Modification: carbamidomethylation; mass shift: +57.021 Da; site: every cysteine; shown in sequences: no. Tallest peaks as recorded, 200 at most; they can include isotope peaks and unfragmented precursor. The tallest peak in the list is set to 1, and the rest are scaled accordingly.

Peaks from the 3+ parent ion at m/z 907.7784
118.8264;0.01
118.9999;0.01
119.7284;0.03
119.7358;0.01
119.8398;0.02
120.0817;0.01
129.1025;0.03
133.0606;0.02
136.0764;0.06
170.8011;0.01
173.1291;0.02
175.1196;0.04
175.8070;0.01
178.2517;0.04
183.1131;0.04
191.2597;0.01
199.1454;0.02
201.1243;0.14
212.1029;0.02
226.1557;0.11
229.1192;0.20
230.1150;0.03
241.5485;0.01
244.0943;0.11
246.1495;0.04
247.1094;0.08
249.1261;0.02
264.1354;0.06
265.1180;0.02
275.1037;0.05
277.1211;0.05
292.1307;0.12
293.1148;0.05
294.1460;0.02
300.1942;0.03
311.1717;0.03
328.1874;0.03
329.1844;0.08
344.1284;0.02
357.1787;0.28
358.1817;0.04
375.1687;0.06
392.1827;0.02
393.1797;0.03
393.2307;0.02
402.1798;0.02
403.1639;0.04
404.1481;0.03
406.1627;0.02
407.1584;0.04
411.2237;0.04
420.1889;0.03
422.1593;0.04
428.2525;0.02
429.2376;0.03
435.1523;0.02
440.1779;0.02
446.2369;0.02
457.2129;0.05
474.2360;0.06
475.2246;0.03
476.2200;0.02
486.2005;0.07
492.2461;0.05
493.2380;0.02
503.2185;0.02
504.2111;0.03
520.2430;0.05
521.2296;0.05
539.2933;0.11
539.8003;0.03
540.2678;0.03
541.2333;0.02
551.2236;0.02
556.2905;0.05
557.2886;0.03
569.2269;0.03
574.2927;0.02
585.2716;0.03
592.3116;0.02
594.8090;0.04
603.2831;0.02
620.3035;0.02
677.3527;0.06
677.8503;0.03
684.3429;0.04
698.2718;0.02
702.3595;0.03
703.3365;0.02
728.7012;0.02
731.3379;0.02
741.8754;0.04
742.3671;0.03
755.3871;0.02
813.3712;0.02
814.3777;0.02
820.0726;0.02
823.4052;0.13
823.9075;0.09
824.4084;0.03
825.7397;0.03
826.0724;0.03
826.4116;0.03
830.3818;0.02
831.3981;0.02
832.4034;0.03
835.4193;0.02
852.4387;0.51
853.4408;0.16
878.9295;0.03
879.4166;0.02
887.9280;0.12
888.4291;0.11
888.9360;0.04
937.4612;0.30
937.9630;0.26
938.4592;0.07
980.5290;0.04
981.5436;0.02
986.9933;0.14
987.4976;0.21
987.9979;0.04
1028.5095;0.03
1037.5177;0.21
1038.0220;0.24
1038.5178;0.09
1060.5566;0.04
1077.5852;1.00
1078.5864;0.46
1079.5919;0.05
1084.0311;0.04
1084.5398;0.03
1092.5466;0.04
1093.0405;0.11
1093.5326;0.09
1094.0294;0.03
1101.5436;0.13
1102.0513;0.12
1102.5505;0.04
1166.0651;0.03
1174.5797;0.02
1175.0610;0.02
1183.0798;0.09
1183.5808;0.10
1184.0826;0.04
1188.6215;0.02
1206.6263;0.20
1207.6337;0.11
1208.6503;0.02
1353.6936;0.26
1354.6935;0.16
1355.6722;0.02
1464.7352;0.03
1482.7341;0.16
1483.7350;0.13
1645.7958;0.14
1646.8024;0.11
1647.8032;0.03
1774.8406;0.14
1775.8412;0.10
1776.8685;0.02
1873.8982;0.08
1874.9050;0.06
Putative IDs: {"LDQYQTVVEYEFEPKPAQYFAR": "near certain"}
Elemental formula: C127H181N29O38
Calculated monoisotopic mass: 2720.3122 Da
Error: +0.4 ppm
Cleavages seen: 19 of 21
Protein: Vitellogenin-6 (vit-6, P18948)
Species: Caenorhabditis elegans
Order taken from the database: L1-D2, F20-A21
Identified fragments:
120.0817,imm(F)
136.0764,imm(Y)
175.1196,y1
199.1454,internal VV
201.1243,a2
212.1029,internal QT-H2O
226.1557,internal PK
229.1192,b2
230.1150,internal QT
244.0943,internal DQ
249.1261,internal EF-CO
264.1354,internal QY-CO
265.1180,internal EY-CO
275.1037,internal EY-H2O
277.1211,internal EF
292.1307,internal QY
293.1148,internal EY
300.1942,internal TVV
328.1874,internal VVE
329.1844,a3
357.1787,b3
358.1817,b3 isotope
375.1687,internal YQT-H2O
392.1827,internal VEY
393.1797,internal YQT
393.2307,y3
404.1481,internal EYE-H2O
406.1627,internal EFE
407.1584,internal DQY
420.1889,internal QYQ
422.1593,internal EYE
428.2525,internal QTVV
429.2376,internal TVVE
492.2461,a4
503.2185,b4-NH3
520.2430,b4
539.2933,y9++
539.8003,y9++ isotope
556.2905,y4
557.2886,y4 isotope
569.2269,internal EYEF
594.8090,y10-H2O++
677.3527,y11++
677.8503,y11++ isotope
684.3429,y5
731.3379,b6-H2O
741.8754,y12++
755.3871,y6
823.4052,y13++
823.9075,y13++ isotope
824.4084,y13++ 2nd isotope
831.3981,b7-NH3
835.4193,y7-NH3
852.4387,y7
853.4408,y7 isotope
878.9295,y14-H2O++
879.4166,y14-NH3++
887.9280,y14++
888.4291,y14++ isotope
888.9360,y14++ 2nd isotope
937.4612,y15++
937.9630,y15++ isotope
938.4592,y15++ 2nd isotope
980.5290,y8
986.9933,y16++
987.4976,y16++ isotope
987.9979,y16++ 2nd isotope
1028.5095,y17-H2O++
1037.5177,y17++
1038.0220,y17++ isotope
1038.5178,y17++ 2nd isotope
1060.5566,y9-NH3
1077.5852,y9
1078.5864,y9 isotope
1079.5919,y9 2nd isotope
1092.5466,y18-H2O++
1093.0405,y18-NH3++
1093.5326,y18-NH3++ isotope
1094.0294,y18-NH3++ 2nd isotope
1101.5436,y18++
1102.0513,y18++ isotope
1102.5505,y18++ 2nd isotope
1174.5797,y19-NH3++
1183.0798,y19++
1183.5808,y19++ isotope
1184.0826,y19++ 2nd isotope
1188.6215,y10-H2O
1206.6263,y10
1207.6337,y10 isotope
1353.6936,y11
1354.6935,y11 isotope
1464.7352,y12-H2O
1482.7341,y12
1483.7350,y12 isotope
1645.7958,y13
1646.8024,y13 isotope
1647.8032,y13 2nd isotope
1774.8406,y14
1775.8412,y14 isotope
1873.8982,y15
1874.9050,y15 isotope

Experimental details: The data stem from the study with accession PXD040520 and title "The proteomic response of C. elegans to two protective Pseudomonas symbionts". organism=Caenorhabditis elegans. About 1,500 worms per replicate were lysed with SDS/guanidinium buffer, sonicated with glass beads, reduced, alkylated and digested by SP3. Label-free DDA HCD nanoLC-MS/MS used a 2 h gradient on a 50 cm C18 column with an Orbitrap Fusion Lumos. The digesting enzyme was trypsin. The peptide ions were fragmented by HCD; the mass spectrometer was Orbitrap Fusion Lumos.